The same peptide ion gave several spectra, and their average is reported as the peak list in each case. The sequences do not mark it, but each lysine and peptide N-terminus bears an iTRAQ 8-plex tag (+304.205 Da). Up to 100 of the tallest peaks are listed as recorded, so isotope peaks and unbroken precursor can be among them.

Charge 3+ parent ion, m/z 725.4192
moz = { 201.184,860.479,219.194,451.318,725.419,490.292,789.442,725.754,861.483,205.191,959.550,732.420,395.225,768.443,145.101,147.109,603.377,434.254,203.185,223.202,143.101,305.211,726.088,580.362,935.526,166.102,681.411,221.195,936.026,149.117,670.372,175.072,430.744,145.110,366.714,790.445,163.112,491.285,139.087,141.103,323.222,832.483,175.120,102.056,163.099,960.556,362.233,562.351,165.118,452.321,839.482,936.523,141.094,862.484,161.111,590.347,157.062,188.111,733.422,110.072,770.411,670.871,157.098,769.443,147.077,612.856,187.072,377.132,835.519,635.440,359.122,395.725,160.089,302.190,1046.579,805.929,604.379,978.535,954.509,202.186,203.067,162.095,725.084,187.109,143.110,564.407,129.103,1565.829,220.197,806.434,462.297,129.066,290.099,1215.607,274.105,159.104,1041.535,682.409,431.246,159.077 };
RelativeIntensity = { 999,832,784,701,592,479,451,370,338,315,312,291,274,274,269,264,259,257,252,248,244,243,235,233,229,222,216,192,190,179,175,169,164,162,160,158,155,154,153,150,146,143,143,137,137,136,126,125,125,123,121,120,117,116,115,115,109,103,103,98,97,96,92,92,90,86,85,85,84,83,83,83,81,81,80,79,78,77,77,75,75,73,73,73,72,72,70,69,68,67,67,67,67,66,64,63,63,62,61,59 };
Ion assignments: y1 +K 451.318, y2 +L 564.407, y3 +A 635.440, y5 +AE 835.519, b1 +E 434.254, b2 +G 491.285, b3 +V 590.347, b6^2+ +SKD 612.856, b7^2+ +D 670.372, b9^2+ +AE 770.411, b10^2+ +A 805.929, a3 562.351, p^3+ 725.419, imm(E) 102.056, cleaved tag 305.211, y1 isotope 452.321, b7^2+ isotope 670.871, p^3+ isotope 725.754, p^3+ 2nd isotope 726.088, b10^2+ isotope 806.434
Likeliest peptide: EGVSKDDAEALK
Estimated confidence: 90%
Modified residues: only the fixed ones | Chemical formula: C73[13C]21H160N23[15N]3O31 | Calculated monoisotopic mass: 2173.2358 Da | Matched intensity: 22% | Organism: Escherichia coli | Order not fixed by the main ion series: S4-D6, A8-E9

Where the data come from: The sample material stems from Escherichia coli. Fragmentation = HCD.